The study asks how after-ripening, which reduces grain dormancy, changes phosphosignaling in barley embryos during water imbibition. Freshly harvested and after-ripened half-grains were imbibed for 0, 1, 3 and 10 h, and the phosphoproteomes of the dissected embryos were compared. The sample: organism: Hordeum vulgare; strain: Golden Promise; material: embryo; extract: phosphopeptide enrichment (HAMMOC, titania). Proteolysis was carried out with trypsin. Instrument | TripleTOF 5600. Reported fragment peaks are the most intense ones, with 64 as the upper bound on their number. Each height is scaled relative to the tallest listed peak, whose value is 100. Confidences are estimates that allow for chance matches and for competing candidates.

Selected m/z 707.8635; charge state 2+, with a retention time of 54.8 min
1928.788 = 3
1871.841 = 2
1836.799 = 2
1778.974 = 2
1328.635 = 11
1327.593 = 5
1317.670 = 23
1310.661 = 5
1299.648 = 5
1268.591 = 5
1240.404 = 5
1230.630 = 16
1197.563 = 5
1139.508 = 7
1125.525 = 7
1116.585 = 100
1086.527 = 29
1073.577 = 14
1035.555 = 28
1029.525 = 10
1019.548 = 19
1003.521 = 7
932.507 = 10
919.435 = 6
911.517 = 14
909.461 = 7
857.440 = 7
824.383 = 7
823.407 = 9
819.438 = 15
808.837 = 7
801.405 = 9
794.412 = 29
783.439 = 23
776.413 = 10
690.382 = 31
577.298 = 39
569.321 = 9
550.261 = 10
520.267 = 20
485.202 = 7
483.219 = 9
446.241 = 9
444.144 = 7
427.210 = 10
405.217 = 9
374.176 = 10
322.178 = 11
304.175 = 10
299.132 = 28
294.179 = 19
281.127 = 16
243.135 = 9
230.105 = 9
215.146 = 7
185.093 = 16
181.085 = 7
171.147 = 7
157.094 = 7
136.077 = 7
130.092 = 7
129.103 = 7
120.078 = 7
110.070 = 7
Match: PSNPSIELGPEFK (confidence 99%)
Error: -1.1 ppm
Share of listed intensity explained: 50%
Cleavages seen: 11 of 12
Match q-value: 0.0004
Observed mass: 1413.712 Da
Residues whose order the peaks leave open: P10-E11
Assigned peaks:
* 294.18 = y2
* 520.27 = y4
* 577.30 = y5
* 690.38 = y6
* 819.44 = y7
* 932.51 = y8
* 1019.55 = y9
* 1116.59 = y10
* 1230.63 = y11
* 1317.67 = y12
* 185.09 = b2
* 299.13 = b3
* 483.22 = b5
* 1268.59 = b12
* 129.10 = y1-H2O
* 405.22 = y3-H2O
* 801.41 = y7-H2O
* 1299.65 = y12-H2O
* 281.13 = b3-H2O
* 243.14 = internal IE
* 120.08 = immonium F